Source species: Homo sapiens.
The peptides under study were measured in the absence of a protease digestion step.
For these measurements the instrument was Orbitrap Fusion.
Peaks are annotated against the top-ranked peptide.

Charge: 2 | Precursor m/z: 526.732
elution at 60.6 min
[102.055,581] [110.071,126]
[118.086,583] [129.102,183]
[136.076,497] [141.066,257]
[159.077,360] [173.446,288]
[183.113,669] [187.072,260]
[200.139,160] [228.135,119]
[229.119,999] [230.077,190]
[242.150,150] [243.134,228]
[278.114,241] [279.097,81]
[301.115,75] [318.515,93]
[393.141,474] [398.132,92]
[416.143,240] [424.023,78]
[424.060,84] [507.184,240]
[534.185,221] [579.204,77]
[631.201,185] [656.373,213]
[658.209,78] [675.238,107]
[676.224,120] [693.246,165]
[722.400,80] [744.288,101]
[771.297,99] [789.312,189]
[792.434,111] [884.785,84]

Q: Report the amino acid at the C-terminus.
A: The residue is valine (V).

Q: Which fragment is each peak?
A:
118.086: y1
187.072: b2
301.115: b3
416.143: b4
579.204: b5
693.246: b6
229.119: y2-H2O
398.132: b4-H2O
675.238: b6-H2O
676.224: b6-NH3
789.312: b7-NH3
159.077: a2
200.139: int NI-CO
228.135: int NI
230.077: int ND
243.134: int IE
278.114: int YN
279.097: int DY
393.141: int NDY
507.184: int NDYN
102.055: immonium E
136.076: immonium Y

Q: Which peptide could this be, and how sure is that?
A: GENDYNIEV (confidence 0.99)

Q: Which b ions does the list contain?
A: b2, b3, b4, b5 and b6.

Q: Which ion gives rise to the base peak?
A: Peak m/z 229.119 -> y2-H2O: the last 2 residues (EV), charge 1+ after loss of water.